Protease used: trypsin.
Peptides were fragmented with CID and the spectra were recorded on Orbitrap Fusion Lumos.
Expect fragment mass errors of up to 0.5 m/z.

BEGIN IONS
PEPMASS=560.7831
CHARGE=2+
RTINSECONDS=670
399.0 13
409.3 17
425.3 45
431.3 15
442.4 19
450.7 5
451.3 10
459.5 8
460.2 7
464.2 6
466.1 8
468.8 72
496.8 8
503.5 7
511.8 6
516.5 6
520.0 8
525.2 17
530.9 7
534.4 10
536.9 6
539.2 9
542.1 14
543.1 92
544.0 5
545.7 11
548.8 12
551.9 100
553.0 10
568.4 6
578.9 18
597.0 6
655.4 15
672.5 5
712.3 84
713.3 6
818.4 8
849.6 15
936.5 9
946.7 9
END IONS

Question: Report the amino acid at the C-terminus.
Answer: Arginine [R].

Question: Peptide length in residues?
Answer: A total of 10 residues.

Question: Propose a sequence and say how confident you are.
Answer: ALSHGSHQQR
Match confidence: very high

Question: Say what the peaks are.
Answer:
551.9: precursor-H2O++
712.3: y6
468.8: y8++
425.3: y7++
525.2: y9++ or a6
409.3: b4
655.4: y5
431.3: y3
849.6: y7
936.5: y8
818.4: b8
713.3: y6 iso1
568.4: y4

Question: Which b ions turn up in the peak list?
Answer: b4 and b8.

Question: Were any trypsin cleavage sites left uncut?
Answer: None were missed.

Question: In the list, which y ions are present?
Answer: y3, y4, y5, y6, y7 and y8.

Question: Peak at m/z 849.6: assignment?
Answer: Identity of m/z 849.6: y7 - the last 7 residues (HGSHQQR), charge 1+.